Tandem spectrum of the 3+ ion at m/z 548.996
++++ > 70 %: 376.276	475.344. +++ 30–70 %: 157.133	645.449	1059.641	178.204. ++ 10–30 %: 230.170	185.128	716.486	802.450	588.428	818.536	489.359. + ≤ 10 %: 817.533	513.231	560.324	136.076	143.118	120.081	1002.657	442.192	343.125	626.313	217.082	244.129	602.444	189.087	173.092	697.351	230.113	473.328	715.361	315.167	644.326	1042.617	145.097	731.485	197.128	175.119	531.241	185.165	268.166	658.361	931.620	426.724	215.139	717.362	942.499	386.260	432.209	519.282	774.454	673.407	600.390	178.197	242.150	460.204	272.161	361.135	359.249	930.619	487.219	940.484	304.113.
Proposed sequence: AISESGVALTAGLVK[+229.1629] (confidence 99%)
Calculated monoisotopic mass: 1643.9661 Da
Intensity explained: 64%
Bond coverage: 10 of 14
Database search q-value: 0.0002
From protein: Carboxylesterase 1E (Ces1e, Q64176)
Residues: 244-258
Neutral mass: 1643.966 Da
Order taken from the database: A1-I2, E4-V7
Annotated peaks:
  376.276 y1
  475.344 y2
  157.133 a2
  645.449 y4
  230.170 tag ion
  185.128 b2
  716.486 y5
  588.428 y3
  817.533 y6
  626.313 b7-H2O
  217.082 int(SE)
  244.129 int(SGV)
  189.087 int(SE-CO)
  173.092 int(TA)
  697.351 b8-H2O
  230.113 int(TAG)
  715.361 b8
  315.167 int(SGVA)
  644.326 b7
  145.097 int(TA-CO)
  197.128 int(LT-H2O)
  215.139 int(LT)
  242.150 int(AGL)
  272.161 b3
  361.135 int(SESG)
  359.249 y1-NH3
  930.619 y7
  304.113 int(SES)

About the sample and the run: The sample comes from Mus musculus. Sample details: run type: fraction series; material: liver; genotype: Hlcs floxed; time: 24 h fasted; tmt mix: eGFP-injected control and iCre-injected Hlcs liver knockout; fraction: 2. The digest was prepared with trypsin. Peptides were fragmented with HCD and the spectra were recorded on Orbitrap Fusion Lumos.